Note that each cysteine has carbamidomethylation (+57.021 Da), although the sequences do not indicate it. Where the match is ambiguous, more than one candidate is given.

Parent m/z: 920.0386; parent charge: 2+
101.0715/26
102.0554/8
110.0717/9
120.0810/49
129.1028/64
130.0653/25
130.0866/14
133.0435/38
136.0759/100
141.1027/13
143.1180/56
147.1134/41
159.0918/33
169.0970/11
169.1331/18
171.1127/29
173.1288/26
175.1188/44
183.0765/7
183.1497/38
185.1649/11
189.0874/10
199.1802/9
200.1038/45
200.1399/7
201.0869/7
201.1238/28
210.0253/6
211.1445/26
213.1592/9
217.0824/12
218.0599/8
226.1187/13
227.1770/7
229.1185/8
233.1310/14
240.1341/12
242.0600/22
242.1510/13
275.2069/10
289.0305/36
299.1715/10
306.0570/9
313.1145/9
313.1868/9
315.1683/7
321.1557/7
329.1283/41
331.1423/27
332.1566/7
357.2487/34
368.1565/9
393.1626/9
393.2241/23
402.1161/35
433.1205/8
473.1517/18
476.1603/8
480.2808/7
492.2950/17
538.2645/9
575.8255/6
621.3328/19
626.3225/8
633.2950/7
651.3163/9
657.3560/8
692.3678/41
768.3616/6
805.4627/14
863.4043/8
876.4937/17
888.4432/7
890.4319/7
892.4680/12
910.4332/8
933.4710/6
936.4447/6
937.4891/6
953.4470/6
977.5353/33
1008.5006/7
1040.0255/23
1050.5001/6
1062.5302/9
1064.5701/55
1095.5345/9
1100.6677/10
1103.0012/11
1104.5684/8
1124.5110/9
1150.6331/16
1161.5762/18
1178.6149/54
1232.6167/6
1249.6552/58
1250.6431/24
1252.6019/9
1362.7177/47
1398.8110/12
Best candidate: AQLQNAIDTALIQAIKK
Certainty: fairly confident, 90%
Not ruled out: nothing close
Modified residues: none
Chemical formula: C81H143N23O25
Calculated monoisotopic mass: 1838.0625 Da
Error: +0.1 ppm
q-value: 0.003
From protein: 60S ribosomal protein L6, putative (Tb10.26.0560, Q389K1)
Species: Trypanosoma brucei
Stretches of unproven order: A1-Q2, N5-A6, D8-I15
Peaks accounted for:
* 101.0715 = Q immonium
* 129.1028 = y1-H2O
* 130.0866 = y1-NH3
* 147.1134 = y1
* 183.0765 = b2-NH3
* 200.1038 = b2
* 275.2069 = y2
* 313.1868 = b3
* 538.2645 = b5-NH3
* 626.3225 = b6
* 937.4891 = b9-H2O
* 1008.5006 = b10-H2O
* 1100.6677 = y10
* 1362.7177 = b13-H2O
* 1398.8110 = y13

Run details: Species sampled: Trypanosoma brucei. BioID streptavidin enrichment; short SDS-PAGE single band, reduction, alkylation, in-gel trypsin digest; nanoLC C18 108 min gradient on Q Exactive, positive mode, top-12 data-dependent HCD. Sample details: material: cells; time: bloodstream form. The proteins had been digested by trypsin. Acquired on Q Exactive. The software merged each recognised isotope cluster into one peak at charge 1.